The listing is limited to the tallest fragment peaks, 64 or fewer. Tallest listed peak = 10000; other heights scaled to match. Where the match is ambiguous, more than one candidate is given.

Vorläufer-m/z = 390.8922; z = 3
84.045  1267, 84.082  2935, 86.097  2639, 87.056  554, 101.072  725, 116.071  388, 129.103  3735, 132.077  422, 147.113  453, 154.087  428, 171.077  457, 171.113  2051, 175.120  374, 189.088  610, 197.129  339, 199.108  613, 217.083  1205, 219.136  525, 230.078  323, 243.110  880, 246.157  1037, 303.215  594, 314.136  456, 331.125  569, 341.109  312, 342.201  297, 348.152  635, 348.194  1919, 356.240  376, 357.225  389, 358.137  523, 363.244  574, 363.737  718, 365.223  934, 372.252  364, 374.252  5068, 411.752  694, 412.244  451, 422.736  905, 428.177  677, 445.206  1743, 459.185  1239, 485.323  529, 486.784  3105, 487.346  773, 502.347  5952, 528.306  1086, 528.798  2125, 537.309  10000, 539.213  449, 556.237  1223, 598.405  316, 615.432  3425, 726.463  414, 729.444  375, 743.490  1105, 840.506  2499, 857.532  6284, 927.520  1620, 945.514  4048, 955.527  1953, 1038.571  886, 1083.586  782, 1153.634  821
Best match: PTDNQIKARK (99%)
Precursor mass error: +2.6 ppm
Protein's organism: Homo sapiens
Order taken from the database: none
Fragment matches:
ion	m/z
y1+	147.113
y2+	303.215
y3+	374.252
y4+	502.347
y5+	615.432
y6+	743.490
y6++	372.252
y7+	857.532
y8++	486.784
y9++	537.309
b2+	199.108
b3+	314.136
b4+	428.177
b5+	556.237
y1-H2O+	129.103
y3-H2O+	356.240
y3-NH3+	357.225
y4-NH3+	485.323
y5-NH3+	598.405
y6-NH3+	726.463
y6-NH3++	363.737
y7-NH3+	840.506
y8-NH3+	955.527
y9-H2O++	528.306
y9-NH3++	528.798
b5-NH3+	539.213
a2+	171.113
TD-CO internal	189.088
TD internal	217.083
DN internal	230.078
NQ internal	243.110
TDN internal	331.125
DNQ internal	358.137
TDNQ internal	459.185
Q-NH3 immonium	84.045
K-NH3 immonium	84.082
L/I immonium	86.097
N immonium	87.056
Q immonium	101.072

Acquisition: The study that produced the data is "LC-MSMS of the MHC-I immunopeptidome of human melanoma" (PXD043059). The origin of the sample is Homo sapiens. Recorded for this sample: extract: MHC class I immunoprecipitated peptides. No enzymatic digestion preceded the measurement of these peptides. Recorded on orbitrap.